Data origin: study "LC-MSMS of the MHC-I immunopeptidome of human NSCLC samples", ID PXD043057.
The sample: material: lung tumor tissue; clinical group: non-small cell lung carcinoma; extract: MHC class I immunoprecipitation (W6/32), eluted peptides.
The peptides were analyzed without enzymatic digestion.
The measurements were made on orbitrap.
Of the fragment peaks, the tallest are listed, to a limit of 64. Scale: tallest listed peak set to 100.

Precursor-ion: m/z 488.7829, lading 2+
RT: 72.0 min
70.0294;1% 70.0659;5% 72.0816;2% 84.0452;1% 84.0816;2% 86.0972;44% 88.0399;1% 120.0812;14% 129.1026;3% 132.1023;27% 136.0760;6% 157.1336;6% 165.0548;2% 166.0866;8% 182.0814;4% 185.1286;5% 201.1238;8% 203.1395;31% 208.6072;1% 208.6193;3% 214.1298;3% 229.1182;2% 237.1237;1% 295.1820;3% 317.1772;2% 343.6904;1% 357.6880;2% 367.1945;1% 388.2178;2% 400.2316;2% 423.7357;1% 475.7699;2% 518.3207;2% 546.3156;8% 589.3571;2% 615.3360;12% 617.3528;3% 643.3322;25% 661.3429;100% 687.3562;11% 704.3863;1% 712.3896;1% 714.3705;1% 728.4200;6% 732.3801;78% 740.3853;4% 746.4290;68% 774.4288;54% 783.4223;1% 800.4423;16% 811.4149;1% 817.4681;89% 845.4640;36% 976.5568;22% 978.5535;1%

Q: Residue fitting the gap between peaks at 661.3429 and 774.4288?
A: The separation is 113.0859, consistent with leucine or isoleucine (L/I) at residue mass 113.0841.

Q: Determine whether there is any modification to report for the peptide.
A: No, none.

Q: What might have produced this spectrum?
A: GRKGFDIAL
Estimated probability: 99%

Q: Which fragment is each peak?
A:
* 84.08 = immonium K-NH3
* 86.10 = immonium L/I
* 88.04 = immonium D
* 120.08 = immonium F
* 132.10 = y1
* 185.13 = y2-H2O
* 201.12 = int. DI-CO
* 203.14 = y2
* 214.13 = b2
* 229.12 = int. DI
* 518.32 = a5
* 546.32 = b5
* 643.33 = b6-H2O
* 661.34 = b6
* 746.43 = a7
* 774.43 = b7
* 817.47 = a8
* 845.46 = b8
* 976.56 = p

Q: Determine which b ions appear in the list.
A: b2, b5, b6, b7 and b8.

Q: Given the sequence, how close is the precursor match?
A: The mass error is +1.1 ppm, as the calculated m/z is 488.7824.

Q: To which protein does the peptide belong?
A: Phospholipid-transporting ATPase ABCA3 (ABCA3, Q99758), residues 1094 to 1102.

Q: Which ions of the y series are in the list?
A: y1 and y2.